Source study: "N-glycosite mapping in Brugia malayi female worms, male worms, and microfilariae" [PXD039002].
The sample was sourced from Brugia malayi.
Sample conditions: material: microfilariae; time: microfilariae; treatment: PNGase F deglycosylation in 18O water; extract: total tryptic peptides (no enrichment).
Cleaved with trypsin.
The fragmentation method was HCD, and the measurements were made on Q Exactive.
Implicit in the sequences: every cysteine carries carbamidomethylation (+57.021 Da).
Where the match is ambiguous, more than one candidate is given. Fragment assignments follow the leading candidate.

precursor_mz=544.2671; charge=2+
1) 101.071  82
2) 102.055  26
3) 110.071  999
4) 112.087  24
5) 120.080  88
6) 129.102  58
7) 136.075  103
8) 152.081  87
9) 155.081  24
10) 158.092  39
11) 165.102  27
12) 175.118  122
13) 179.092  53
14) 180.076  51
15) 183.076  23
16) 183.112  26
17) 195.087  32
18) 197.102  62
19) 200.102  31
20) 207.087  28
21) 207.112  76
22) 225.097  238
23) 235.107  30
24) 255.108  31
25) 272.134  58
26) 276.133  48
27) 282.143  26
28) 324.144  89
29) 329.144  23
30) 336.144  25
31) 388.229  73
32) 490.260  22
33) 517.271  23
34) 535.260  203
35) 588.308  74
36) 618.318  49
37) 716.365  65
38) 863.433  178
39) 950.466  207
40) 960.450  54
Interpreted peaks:
175.118,y1
388.229,y3
517.271,y4
588.308,y5
716.365,y6
863.433,y7
950.466,y8
225.097,b2
158.092,y1-NH3
272.134,y2-NH3
207.087,b2-H2O
197.102,a2
535.260,precursor-H2O++
200.102,int(QA)
207.112,int(SF-CO)
235.107,int(SF)
276.133,int(FQ)
329.144,int(QAE)
101.071,imm Q
102.055,imm E
110.071,imm H
112.087,imm R-NH3
120.080,imm F
What it could be: {"HSFQAEVNR": "99%"}
Formula: C46H70N16O15
Monoisotopic mass: 1086.5207 Da
Precursor error: -0.9 ppm
Matched intensity: 78%
Bond coverage: 7 of 8
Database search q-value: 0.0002
Protein: BMA-ENPL-1, isoform b (bma-enpl-1, A0A1P6C609)
Residues: 84-92
Observed mass: 1086.520 Da
Stretches of unproven order: V7-N8